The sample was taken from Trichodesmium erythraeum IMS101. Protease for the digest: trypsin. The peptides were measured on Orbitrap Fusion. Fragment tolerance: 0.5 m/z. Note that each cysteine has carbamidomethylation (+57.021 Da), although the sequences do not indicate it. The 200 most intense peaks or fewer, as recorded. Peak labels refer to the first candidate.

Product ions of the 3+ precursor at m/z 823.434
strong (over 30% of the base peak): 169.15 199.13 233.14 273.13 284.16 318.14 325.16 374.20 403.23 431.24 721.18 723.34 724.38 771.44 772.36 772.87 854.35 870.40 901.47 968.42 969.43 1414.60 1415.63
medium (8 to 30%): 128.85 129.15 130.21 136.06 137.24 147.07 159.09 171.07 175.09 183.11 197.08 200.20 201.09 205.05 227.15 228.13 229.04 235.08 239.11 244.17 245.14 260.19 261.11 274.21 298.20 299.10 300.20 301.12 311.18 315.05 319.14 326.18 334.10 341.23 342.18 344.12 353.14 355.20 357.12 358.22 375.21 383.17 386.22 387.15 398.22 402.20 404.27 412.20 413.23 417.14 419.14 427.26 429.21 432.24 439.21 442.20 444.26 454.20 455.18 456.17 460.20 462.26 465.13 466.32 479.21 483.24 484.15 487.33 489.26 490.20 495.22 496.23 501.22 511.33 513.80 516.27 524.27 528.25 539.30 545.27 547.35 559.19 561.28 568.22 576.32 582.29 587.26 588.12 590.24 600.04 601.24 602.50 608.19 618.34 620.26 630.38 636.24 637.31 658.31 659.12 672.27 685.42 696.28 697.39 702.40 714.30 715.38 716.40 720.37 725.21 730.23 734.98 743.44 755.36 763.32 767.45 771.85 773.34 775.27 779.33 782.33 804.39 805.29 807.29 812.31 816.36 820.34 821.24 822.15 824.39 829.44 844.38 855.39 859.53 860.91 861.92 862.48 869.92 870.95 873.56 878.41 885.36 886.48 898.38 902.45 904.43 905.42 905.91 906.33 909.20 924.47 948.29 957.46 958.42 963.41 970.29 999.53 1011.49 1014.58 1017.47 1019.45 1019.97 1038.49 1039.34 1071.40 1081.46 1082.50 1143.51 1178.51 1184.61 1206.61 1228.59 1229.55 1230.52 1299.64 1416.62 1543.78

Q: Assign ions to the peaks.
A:
ion	m/z
y1	147.07
b2	171.07
y2	260.19
b3	318.14
y3	374.20
a4	403.23
b4-H2O	413.23
b4	431.24
b4 isotope	432.24
y4	489.26
y5-H2O	618.34
y5	636.24
y6	723.34
y6 isotope	724.38
y13++	772.36
y7	854.35
y7 isotope	855.39
y15++	870.40
b16++	873.56
y8	968.42
y18++	1019.45
y9	1081.46
y9 isotope	1082.50
y10	1228.59
y10 isotope	1229.55
y12	1414.60

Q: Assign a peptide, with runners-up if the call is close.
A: IGFLIDAPVKGEFLNMSFDNLK
Estimated confidence: very high

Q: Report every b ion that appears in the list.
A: b2, b3, b4 and b16.